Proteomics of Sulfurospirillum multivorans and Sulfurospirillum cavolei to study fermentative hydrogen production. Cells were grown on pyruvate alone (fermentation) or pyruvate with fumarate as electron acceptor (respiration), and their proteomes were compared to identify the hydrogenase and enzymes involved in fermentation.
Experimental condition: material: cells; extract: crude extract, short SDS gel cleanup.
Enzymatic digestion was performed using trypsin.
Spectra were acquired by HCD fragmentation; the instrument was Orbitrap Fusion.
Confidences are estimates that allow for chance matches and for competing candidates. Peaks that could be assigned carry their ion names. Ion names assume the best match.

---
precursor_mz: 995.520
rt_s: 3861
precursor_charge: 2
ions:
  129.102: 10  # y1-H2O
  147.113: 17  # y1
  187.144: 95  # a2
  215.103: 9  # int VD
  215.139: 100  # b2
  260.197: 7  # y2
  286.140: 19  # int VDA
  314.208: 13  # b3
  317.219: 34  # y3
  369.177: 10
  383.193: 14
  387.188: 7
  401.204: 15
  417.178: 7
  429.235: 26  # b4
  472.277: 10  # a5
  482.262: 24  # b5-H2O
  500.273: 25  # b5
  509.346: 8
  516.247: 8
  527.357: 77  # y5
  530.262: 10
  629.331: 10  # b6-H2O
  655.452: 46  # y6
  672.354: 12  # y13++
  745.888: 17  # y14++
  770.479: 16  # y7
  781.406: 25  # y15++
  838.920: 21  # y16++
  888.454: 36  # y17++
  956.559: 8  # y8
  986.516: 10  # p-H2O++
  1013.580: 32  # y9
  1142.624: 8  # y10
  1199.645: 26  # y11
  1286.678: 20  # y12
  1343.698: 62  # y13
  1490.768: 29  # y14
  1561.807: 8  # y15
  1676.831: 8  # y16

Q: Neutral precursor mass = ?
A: Using (m/z − 1.00728) × 2, the mass is 1989.025 Da.

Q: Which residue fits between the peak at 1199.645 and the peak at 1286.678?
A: They sit 87.033 apart, and that matches serine (S) (residue mass 87.032).

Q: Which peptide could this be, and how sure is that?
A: TIVDAFGSGEGWDKPIGLK - 0.99